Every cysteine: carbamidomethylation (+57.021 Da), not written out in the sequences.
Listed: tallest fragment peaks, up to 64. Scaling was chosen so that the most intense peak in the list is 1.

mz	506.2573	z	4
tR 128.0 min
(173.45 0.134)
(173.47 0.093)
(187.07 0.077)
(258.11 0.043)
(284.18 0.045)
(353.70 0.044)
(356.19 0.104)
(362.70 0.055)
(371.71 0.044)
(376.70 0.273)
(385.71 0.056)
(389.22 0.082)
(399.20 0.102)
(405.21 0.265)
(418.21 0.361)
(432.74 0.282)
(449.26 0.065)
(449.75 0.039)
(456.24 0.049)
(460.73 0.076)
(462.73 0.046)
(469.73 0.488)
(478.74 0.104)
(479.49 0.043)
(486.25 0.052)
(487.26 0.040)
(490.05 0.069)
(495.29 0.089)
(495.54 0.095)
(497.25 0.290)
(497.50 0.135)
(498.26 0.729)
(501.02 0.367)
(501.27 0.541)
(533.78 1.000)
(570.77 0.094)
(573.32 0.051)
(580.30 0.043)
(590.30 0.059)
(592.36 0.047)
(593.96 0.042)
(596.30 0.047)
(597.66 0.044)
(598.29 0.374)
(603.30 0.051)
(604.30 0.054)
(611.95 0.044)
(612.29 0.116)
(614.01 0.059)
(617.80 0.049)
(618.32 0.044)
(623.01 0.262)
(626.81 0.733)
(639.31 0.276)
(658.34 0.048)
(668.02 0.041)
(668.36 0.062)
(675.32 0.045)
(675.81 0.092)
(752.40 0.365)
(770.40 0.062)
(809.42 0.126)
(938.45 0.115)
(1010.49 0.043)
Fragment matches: 353.70 -> y5²⁺ | 389.22 -> y6²⁺ +A | 432.74 -> y7²⁺ +S | 498.26 -> y8²⁺ +M | 533.78 -> y9²⁺ +A | 356.19 -> y9³⁺ | 598.29 -> y10²⁺ +E | 399.20 -> y10³⁺ | 626.81 -> y11²⁺ +G | 418.21 -> y11³⁺ | 593.96 -> y15³⁺ | 770.40 -> b6 | 385.71 -> b6²⁺ | 478.74 -> b8²⁺ +GE | 617.80 -> y11-H2O²⁺ | 639.31 -> b5-H2O | 752.40 -> b6-H2O | 376.70 -> b6-H2O²⁺ | 809.42 -> b7-H2O | 405.21 -> b7-H2O²⁺ | 938.45 -> b8-H2O | 469.73 -> b8-H2O²⁺ | 570.77 -> b10-H2O²⁺ | 187.07 -> internal GE
Peptide: ELREELGEAMSAFRVER
Confidence: 99%
Formula: C85H140N26O29S
Monoisotopic mass: 2021.0000 Da
Share of listed intensity explained: 63%
Bonds covered: 8 of 16
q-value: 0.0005

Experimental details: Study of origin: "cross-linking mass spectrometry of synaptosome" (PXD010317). Sampled organism(s): Mus musculus. Cross-linking mass spectrometry with the MS-cleavable cross-linker DSSO was used to map protein-protein interactions and complex architecture in synaptosome and microsome fractions from mouse hippocampus and cerebellum. Each preparation was fractionated by strong cation exchange and the later, higher-charged fractions were analysed by LC-MS. Sample conditions: run type: fraction series; strain: C57BL/6; material: hippocampus; extract: synaptosome fraction; treatment: DSSO cross-linking; fraction: SCX fraction 19. Proteins were digested with trypsin. Acquisition details: instrument LTQ Orbitrap Elite, fragmentation CID.